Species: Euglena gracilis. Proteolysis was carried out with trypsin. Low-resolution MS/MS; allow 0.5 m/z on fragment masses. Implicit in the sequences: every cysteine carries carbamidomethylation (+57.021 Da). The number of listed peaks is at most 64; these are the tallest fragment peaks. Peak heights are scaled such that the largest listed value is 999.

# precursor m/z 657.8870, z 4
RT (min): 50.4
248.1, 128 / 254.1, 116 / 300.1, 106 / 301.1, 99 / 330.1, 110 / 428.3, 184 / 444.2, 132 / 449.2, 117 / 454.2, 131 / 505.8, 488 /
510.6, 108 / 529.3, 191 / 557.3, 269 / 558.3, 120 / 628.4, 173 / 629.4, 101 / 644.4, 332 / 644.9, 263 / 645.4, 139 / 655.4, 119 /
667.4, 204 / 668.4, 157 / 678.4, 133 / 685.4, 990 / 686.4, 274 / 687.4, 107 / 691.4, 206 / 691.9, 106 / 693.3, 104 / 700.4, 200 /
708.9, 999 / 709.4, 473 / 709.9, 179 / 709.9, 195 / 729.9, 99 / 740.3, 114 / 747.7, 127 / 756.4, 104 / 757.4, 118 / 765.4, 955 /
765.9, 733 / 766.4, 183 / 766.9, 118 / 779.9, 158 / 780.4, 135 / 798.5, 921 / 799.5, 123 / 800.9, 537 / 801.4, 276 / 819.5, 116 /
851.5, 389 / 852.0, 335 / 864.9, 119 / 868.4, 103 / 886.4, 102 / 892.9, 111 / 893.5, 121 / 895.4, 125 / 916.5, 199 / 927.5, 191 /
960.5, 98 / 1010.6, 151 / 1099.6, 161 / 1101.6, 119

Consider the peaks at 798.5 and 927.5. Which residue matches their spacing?
The separation is 129.0, consistent with glutamate (E) at residue mass 129.0.

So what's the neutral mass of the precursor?
2627.519 Da, from (m/z − 1.00728) × 4.

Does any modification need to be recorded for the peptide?
No, nothing to report.

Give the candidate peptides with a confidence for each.
KSVITVGIETALEGGQILKSKIDTK
Estimated confidence: confident, 99%
Could also be: -

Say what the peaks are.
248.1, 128 y2 / 254.1, 116 ? / 300.1, 106 ? / 301.1, 99 ? / 330.1, 110 ? / 428.3, 184 b4 / 444.2, 132 ? / 449.2, 117 ? / 454.2, 131 ? / 505.8, 488 ? /
510.6, 108 ? / 529.3, 191 b5 / 557.3, 269 ? / 558.3, 120 ? / 628.4, 173 b6 / 629.4, 101 ? / 644.4, 332 y12^2+ / 644.9, 263 ? / 645.4, 139 ? / 655.4, 119 ? /
667.4, 204 b7-H2O / 668.4, 157 ? / 678.4, 133 ? / 685.4, 990 b7 / 686.4, 274 b7 isotope / 687.4, 107 ? / 691.4, 206 y6 / 691.9, 106 ? / 693.3, 104 ? / 700.4, 200 ? /
708.9, 999 y13^2+ / 709.4, 473 ? / 709.9, 179 ? / 709.9, 195 ? / 729.9, 99 ? / 740.3, 114 ? / 747.7, 127 ? / 756.4, 104 y14-H2O^2+ or b22^3+ / 757.4, 118 ? / 765.4, 955 y14^2+ /
765.9, 733 ? / 766.4, 183 ? / 766.9, 118 ? / 779.9, 158 ? / 780.4, 135 ? / 798.5, 921 b8 / 799.5, 123 b8 isotope / 800.9, 537 y15^2+ / 801.4, 276 ? / 819.5, 116 y7 /
851.5, 389 y16^2+ / 852.0, 335 ? / 864.9, 119 ? / 868.4, 103 ? / 886.4, 102 ? / 892.9, 111 ? / 893.5, 121 ? / 895.4, 125 ? / 916.5, 199 y17^2+ / 927.5, 191 b9 /
960.5, 98 ? / 1010.6, 151 b10-H2O / 1099.6, 161 b11 / 1101.6, 119 y21^2+

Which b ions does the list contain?
b4, b5, b6, b7, b8, b9 and b11.

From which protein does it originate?
Porin-like protein (Q9FPM7), residues 223 to 247.

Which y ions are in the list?
y2, y6, y7, y12, y13, y14, y15, y16, y17 and y21.